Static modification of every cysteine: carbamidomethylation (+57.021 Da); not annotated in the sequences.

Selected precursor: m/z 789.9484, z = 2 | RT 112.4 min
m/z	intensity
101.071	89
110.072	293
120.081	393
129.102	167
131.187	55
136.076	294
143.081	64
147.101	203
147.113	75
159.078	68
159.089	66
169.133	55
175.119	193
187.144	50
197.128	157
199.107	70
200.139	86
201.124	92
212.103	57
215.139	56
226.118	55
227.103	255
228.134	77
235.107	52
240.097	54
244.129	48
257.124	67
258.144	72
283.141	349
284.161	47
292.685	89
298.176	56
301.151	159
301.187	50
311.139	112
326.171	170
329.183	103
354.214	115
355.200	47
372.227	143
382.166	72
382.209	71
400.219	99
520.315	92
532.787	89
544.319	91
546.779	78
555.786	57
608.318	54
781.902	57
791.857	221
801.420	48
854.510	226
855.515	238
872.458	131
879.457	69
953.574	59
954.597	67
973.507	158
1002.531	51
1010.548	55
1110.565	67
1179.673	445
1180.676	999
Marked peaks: b2 (143.081), y1 (175.119), b3-H2O (226.118), b3 (244.129), internal TGV (258.144), b4-H2O (283.141), b4 (301.151), internal VPE (326.171), internal ATGV (329.183), internal TGVP (355.200), b5-H2O (382.209), b5 (400.219), y8 (854.510), y8 isotope (855.515), y9 (953.574), y11 (1179.673)
Peptide call: AATGVPEVPEAVVALR - 0.90
Elemental formula: C70H119N19O22 | Calculated mass: 1577.8777 Da | Precursor mass error: +2.9 ppm | Explained intensity: 29% | Bond coverage: 7 of 15 | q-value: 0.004 | Source protein: Uncharacterized protein (CHLRE_11g468900v5, A0A2K3D867) | Species: Chlamydomonas reinhardtii | Residues whose order the peaks leave open: P6-E7, P9-L15

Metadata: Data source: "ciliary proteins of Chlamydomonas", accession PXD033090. Sample origin: Chlamydomonas reinhardtii. Recorded for this sample: strain: 21gr (CC-1690, mt+); genotype: wild type; material: cilia. Proteins were cut into peptides with trypsin. MS2 spectra: HCD, acquired on Q Exactive HF.